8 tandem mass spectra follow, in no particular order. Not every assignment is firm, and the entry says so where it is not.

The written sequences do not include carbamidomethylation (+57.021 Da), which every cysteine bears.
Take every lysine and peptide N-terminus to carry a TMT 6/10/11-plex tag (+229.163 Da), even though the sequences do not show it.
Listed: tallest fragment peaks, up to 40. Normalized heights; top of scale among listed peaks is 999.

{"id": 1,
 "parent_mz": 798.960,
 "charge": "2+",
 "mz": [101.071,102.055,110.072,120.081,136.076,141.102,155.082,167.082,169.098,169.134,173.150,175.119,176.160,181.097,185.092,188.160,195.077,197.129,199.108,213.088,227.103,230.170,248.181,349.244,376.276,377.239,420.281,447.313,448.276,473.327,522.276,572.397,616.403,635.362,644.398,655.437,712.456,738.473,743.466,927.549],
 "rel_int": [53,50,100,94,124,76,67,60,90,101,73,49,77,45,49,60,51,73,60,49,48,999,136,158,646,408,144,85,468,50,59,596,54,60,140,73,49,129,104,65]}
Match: FAPVVTT(ph)PVK - probable / FAPVVT(ph)TPVK - outside chance
Positional isomers that this scan does not fully resolve.
Explained intensity: 73%
Precursor neutral mass: 1595.905 Da
Fragment annotation for the first candidate:
120.081,imm F
141.102,AP-CO internal
169.098,AP internal
169.134,PV-CO internal
197.129,PV internal
230.170,intact tag
349.244,a_1
376.276,y_1
377.239,b_1
420.281,a_2
448.276,b_2
572.397,y_3
616.403,a_4
644.398,b_4
655.437,y_4-H3PO4
743.466,b_5
927.549,b_7-H3PO4

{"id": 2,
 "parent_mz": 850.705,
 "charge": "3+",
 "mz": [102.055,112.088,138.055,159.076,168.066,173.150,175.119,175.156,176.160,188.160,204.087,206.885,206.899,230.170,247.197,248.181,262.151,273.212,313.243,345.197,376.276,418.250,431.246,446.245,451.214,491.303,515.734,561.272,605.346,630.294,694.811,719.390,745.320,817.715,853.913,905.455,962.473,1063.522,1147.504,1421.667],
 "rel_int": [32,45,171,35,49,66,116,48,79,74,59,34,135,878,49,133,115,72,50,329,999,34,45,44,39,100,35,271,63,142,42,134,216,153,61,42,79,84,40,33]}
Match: DTDS(ph)DREAGTETGGENNDK via the M+1 peak - secure
Explained intensity: 74%
Precursor neutral mass: 2549.093 Da (M+1 peak)
Fragment annotation:
102.055,imm E
112.088,imm R-NH3
159.076,GT internal
230.170,intact tag
345.197,b_1
376.276,y_1
418.250,a_2
446.245,b_2
451.214,b_6-H3PO4++
491.303,y_2
515.734,b_7-H3PO4++
561.272,b_3
605.346,y_3
630.294,b_4-H3PO4
694.811,b_11-H3PO4++
719.390,y_4
745.320,b_5-H3PO4
817.715,parent-H3PO4+++
853.913,y_14++
905.455,y_6
962.473,y_7
1063.522,y_8
1421.667,y_12

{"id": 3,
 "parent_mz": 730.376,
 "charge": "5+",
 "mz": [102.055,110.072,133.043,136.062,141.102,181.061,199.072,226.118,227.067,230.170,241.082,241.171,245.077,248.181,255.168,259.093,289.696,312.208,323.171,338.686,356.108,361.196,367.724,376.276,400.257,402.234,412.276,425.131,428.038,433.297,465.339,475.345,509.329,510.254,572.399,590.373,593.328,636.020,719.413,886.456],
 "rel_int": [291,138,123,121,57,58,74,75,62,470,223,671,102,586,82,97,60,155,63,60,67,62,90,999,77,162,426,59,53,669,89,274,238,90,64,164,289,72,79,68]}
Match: not identified
Precursor neutral mass: 3646.844 Da

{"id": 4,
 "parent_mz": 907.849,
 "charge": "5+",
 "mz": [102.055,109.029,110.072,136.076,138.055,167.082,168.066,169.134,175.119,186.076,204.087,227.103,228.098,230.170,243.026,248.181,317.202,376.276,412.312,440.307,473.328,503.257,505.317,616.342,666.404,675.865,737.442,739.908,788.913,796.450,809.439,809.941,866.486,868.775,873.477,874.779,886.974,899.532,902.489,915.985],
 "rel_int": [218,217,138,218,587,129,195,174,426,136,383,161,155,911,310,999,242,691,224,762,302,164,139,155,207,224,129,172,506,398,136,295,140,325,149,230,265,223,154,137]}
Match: not identified
Precursor neutral mass: 4534.209 Da

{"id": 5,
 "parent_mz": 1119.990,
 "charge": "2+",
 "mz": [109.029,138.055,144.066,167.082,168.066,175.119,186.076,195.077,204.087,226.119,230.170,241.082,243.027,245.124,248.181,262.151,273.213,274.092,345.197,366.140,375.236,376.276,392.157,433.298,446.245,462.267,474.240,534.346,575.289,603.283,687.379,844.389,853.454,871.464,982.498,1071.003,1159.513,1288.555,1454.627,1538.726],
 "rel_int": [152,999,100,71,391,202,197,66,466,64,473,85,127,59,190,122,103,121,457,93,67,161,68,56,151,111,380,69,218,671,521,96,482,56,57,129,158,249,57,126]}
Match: DEEPSGWEEPS(ph)PQSISR - secure
Explained intensity: 58%
Precursor neutral mass: 2237.965 Da
Fragment annotation:
175.119,y_1
226.119,PQ internal
230.170,intact tag
245.124,y_2-NH3
262.151,y_2
345.197,b_1
375.236,y_3
446.245,a_2
462.267,y_4
474.240,b_2
575.289,a_3
603.283,b_3
687.379,y_6
844.389,b_6
853.454,y_8-H3PO4
982.498,y_9-H3PO4
1071.003,parent-H3PO4++
1159.513,b_8
1288.555,b_9
1454.627,b_11-H3PO4
1538.726,y_14-H3PO4

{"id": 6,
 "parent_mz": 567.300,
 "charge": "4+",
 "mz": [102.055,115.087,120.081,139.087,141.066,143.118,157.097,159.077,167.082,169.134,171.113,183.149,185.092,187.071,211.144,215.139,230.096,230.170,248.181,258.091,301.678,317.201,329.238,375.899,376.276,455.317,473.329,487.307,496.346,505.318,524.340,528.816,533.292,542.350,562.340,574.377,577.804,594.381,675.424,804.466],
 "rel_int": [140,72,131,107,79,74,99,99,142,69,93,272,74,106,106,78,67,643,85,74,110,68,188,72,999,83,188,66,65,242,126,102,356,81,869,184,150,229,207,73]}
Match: SFS(ph)PKS(ph)PLELGEK - secure
Explained intensity: 68%
Precursor neutral mass: 2265.171 Da
Fragment annotation:
102.055,imm E
120.081,imm F
143.118,LG-CO internal
159.077,GE-CO internal
171.113,LG internal
183.149,PL-CO internal
187.071,GE internal
211.144,PL internal
230.170,intact tag
317.201,b_1
376.276,y_1
455.317,PK internal
487.307,y_2-H2O
505.318,y_2
533.292,b_3-H3PO4
562.340,y_3
577.804,b_6-H3PO4++
675.424,y_4
804.466,y_5

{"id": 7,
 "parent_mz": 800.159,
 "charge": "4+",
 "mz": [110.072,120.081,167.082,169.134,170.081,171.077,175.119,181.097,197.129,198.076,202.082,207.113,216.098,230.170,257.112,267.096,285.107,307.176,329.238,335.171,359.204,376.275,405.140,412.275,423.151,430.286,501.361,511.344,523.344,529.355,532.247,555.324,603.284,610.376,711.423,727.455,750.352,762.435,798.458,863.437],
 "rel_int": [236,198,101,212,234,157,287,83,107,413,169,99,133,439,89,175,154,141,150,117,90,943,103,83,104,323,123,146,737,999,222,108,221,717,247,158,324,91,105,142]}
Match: no reliable match
Precursor neutral mass: 3196.607 Da

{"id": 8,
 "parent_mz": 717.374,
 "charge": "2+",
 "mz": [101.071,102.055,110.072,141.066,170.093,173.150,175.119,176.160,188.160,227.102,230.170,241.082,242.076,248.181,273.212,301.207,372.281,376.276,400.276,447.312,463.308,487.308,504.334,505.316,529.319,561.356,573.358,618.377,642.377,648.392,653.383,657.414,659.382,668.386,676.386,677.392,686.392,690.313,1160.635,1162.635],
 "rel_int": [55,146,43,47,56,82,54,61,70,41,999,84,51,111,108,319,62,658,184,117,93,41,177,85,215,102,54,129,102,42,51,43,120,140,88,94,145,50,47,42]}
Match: AVEFSS(ph)GAK - probable / AVEFS(ph)SGAK - outside chance
Positional isomers that this scan does not fully resolve.
Explained intensity: 64%
Precursor neutral mass: 1432.733 Da
Fragment annotation for the first candidate:
102.055,imm E
230.170,intact tag
273.212,a_1
301.207,b_1
372.281,a_2
376.276,y_1
400.276,b_2
447.312,y_2
487.308,y_3-NH3
504.334,y_3
529.319,b_3
573.358,y_4-H3PO4
648.392,a_4
668.386,parent-H3PO4++
676.386,b_4

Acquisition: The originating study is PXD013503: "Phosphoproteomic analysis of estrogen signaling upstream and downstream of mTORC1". Species sampled: Homo sapiens. Mass spectrometer: Q Exactive.